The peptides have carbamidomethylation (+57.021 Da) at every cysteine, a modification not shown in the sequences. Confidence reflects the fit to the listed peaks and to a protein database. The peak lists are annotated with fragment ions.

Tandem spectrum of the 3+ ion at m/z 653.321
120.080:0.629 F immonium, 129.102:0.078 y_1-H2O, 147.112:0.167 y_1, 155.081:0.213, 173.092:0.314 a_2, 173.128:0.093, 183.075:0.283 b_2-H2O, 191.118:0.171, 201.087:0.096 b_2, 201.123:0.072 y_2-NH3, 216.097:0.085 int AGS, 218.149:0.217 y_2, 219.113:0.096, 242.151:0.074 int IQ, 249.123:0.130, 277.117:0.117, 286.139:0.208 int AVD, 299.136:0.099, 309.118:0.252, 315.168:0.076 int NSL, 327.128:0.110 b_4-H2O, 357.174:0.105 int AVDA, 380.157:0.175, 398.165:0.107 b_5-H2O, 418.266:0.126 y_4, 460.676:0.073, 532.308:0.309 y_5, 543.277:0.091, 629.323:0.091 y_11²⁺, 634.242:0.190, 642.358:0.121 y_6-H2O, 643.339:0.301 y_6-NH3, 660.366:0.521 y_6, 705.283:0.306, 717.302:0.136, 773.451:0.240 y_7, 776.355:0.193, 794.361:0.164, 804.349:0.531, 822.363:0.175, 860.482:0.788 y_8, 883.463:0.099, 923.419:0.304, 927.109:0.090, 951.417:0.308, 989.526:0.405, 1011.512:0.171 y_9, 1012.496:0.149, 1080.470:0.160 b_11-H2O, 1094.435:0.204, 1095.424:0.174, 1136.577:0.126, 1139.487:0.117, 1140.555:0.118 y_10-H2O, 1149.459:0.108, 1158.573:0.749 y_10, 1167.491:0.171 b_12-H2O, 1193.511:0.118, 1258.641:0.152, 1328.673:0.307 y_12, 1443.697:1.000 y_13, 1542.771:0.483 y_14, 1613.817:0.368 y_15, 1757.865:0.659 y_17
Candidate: EAGSAVDAVFESIQNSLAK and a sodium ion in place of a proton (+21.982 Da), position not fixed by the fragments, 0.90
Species: Staphylococcus aureus | Measured neutral mass: 1956.941 Da

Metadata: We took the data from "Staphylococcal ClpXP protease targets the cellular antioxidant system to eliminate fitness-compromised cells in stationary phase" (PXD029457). Origin (species): Staphylococcus aureus. Protease used: trypsin. The instrument in this experiment was Orbitrap Fusion Lumos.